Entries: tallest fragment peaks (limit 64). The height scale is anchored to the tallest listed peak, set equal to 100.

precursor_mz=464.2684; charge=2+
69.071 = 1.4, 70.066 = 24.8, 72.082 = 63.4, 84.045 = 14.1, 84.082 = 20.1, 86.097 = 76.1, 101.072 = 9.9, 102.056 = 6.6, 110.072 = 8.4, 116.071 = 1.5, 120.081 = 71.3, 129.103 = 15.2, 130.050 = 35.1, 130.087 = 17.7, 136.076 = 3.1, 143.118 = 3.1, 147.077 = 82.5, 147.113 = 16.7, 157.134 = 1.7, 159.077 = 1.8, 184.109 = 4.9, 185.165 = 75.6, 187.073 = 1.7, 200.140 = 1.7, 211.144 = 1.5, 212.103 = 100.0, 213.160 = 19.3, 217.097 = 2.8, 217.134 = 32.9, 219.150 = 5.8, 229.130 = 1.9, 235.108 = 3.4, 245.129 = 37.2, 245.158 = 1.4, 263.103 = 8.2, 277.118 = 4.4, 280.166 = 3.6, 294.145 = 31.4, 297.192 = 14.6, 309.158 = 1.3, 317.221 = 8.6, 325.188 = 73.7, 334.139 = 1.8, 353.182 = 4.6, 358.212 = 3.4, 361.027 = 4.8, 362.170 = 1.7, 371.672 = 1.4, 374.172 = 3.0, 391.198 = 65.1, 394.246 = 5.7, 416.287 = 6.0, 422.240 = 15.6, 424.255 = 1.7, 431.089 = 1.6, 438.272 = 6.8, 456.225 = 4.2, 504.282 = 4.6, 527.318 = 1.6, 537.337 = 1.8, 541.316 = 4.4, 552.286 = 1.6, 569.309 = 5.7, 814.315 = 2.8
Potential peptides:
1. LVPNIPFQ - high, 95%
PTMs: none
Molecular formula: C45H70N10O11
Theoretical neutral mass: 926.5226 Da
Explained intensity: 81%
Protein: Pyruvate carboxylase (SMACR_05967, A0A8S8ZUM7)
Taxon: Sordaria macrospora
Precursor neutral mass: 926.522 Da
Specificity: one end was not made by the enzyme
Labelled peaks: 147.077 = y1 | 294.145 = y2 | 391.198 = y3 | 504.282 = y4 | 213.160 = b2 | 424.255 = b4 | 537.337 = b5 | 130.050 = y1-17 | 277.118 = y2-17 | 374.172 = y3-17 | 185.165 = a2 | 184.109 = int. PN-28 | 211.144 = int. IP | 212.103 = int. PN | 217.134 = int. PF-28 | 245.129 = int. PF | 325.188 = int. PNI | 358.212 = int. IPF | 422.240 = int. PNIP | 569.309 = int. PNIPF | 70.066 = P immonium | 72.082 = V immonium | 84.045 = Q-17 immonium | 86.097 = L/I immonium | 101.072 = Q immonium | 120.081 = F immonium

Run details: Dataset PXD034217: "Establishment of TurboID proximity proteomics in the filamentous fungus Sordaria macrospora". This sample is of Sordaria macrospora origin. The sample: material: mycelium; medium: Sordaria Westergaard's medium with 50 nM biotin and 40 mg/L arginine; time: 4 days growth; treatment: biotin boost 10 µM, 30 min; extract: biotin affinity purification (Strep-Tactin). Enzyme used for proteolysis: trypsin. The data come from Q Exactive HF. Multiply charged fragments may be listed at their singly charged m/z, since the data were charge-deconvoluted.